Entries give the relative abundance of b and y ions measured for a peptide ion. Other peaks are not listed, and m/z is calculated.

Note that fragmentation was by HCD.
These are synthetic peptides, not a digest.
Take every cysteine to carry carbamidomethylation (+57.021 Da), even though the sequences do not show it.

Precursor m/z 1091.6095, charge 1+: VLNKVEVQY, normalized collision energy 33
213.160: 21 b2, 310.140: 4 y2, 327.203: 29 b3, 455.298: 50 b4, 554.366: 100 b5
683.409: 80 b6, 765.414: 16 y6, 782.477: 66 b7, 879.457: 10 y7, 910.536: 22 b8

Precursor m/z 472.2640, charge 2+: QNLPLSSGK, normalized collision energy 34
147.113: 10 y1, 204.134: 15 y2, 243.109: 22 b2, 291.166: 25 y3, 294.671: 25 y6²⁺
351.213: 1 y7²⁺, 356.193: 7 b3, 378.198: 49 y4, 491.282: 24 y5, 588.335: 100 y6
701.419: 17 y7, 797.415: 2 b8, 815.462: 4 y8

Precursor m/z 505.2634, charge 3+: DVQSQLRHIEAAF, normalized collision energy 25
166.086: 67 y1, 215.103: 11 b2, 237.123: 7 y2, 343.161: 2 b3, 482.752: 6 b8²⁺
539.294: 8 b9²⁺, 586.315: 11 y10²⁺, 603.815: 21 b10²⁺, 639.333: 81 b11²⁺, 650.344: 41 y11²⁺
674.852: 100 b12²⁺, 827.437: 2 b7, 964.496: 2 b8

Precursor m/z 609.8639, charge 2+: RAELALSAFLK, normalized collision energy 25
147.113: 55 y1, 228.146: 3 b2, 260.197: 53 y2, 357.188: 7 b3, 371.216: 4 b7²⁺
406.735: 17 b8²⁺, 407.265: 19 y3, 478.302: 5 y4, 480.269: 19 b9²⁺, 536.811: 7 b10²⁺
541.309: 4 b5, 565.334: 7 y5, 654.393: 10 b6, 678.419: 3 y6, 741.425: 8 b7
812.462: 57 b8, 862.540: 9 y8, 959.531: 100 b9, 991.582: 3 y9, 1062.619: 5 y10
1072.615: 87 b10

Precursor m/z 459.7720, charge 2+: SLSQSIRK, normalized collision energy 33
147.113: 5 y1, 201.123: 24 b2, 288.155: 3 b3, 303.214: 4 y2, 316.198: 2 y5²⁺
359.714: 22 y6²⁺, 416.256: 4 y7²⁺, 416.298: 3 y3, 503.330: 27 y4, 631.389: 18 y5
718.421: 100 y6, 772.431: 2 b7, 831.505: 1 y7

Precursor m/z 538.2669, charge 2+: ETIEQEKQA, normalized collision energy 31
218.114: 31 y2, 231.098: 53 b2, 344.182: 16 b3, 346.208: 63 y3, 475.251: 41 y4
603.310: 60 y5, 732.352: 100 y6, 845.436: 37 y7

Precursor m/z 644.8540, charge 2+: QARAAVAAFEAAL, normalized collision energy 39
132.102: 14 y1, 203.139: 12 y2, 299.177: 4 b6²⁺, 334.696: 20 b7²⁺, 370.214: 19 b8²⁺
427.241: 1 b4, 443.748: 2 b9²⁺, 498.278: 5 b5, 597.347: 14 b6, 668.384: 32 b7
739.421: 100 b8, 886.489: 29 b9, 1015.532: 15 b10, 1086.569: 3 b11

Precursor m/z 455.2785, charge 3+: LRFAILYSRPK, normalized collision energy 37
147.113: 2 y1, 244.166: 12 y2, 244.653: 1 b4²⁺, 270.192: 13 b2, 325.685: 3 y5²⁺
400.267: 2 y3, 417.261: 16 b3, 487.299: 57 y4, 488.298: 100 b4, 601.382: 70 b5
650.362: 80 y5, 714.466: 14 b6, 763.446: 23 y6

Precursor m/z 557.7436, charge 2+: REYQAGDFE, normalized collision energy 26
148.060: 26 y1, 286.151: 2 b2, 289.140: 2 b4²⁺, 295.129: 29 y2, 324.659: 5 b5²⁺
353.169: 2 b6²⁺, 410.156: 1 y3, 410.683: 4 b7²⁺, 449.214: 4 b3, 467.177: 2 y4
538.214: 3 y5, 577.273: 22 b4, 648.310: 17 b5, 705.331: 11 b6, 820.358: 100 b7
967.427: 33 b8